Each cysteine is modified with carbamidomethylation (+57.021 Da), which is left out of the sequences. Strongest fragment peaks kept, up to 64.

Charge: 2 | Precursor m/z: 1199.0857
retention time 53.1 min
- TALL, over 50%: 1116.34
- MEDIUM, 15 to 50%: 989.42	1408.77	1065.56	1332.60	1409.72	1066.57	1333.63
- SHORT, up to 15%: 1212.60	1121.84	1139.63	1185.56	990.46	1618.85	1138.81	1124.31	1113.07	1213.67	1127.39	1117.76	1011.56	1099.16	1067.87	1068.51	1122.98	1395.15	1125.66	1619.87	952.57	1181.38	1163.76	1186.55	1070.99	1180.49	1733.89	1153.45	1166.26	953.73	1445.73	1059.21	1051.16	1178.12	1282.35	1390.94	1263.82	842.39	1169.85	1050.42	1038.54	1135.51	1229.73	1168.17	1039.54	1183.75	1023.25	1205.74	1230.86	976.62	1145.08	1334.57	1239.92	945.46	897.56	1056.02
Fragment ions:
y8+: 989.42
y10+: 1185.56
y11+: 1332.60
y12+: 1445.73
b9+: 952.57
b10+: 1065.56
b11+: 1212.60
b13+: 1408.77
b15+: 1618.85
b16+: 1733.89
y8+ 13C: 990.46
b10+ 13C: 1066.57
y10+ 13C: 1186.55
b11+ 13C: 1213.67
y11+ 13C: 1333.63
b13+ 13C: 1409.72
b15+ 13C: 1619.87
Ranking:
- SLGLTDDHIIFPVPIDQCIDE 99%
Mods: only the fixed ones; Elemental formula: C106H165N25O36S; Monoisotopic mass: 2396.1570 Da; Mass error: -0.1 ppm; Matched intensity: 47%; From protein: Lipocalin 2 (LCN2, A0A9L0SLH9); Taxon: Equus caballus; Precursor neutral mass: 2396.157 Da; Cleavage: one end was not made by the enzyme

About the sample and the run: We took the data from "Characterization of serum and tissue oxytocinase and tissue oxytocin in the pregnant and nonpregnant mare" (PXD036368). Taxon: Equus caballus. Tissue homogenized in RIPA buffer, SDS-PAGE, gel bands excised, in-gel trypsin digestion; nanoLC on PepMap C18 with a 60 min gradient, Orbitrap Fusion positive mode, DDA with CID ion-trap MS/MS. Protein cleavage by trypsin. Data acquired on Orbitrap Fusion. Fragment masses are of low resolution, good to about 0.5 m/z.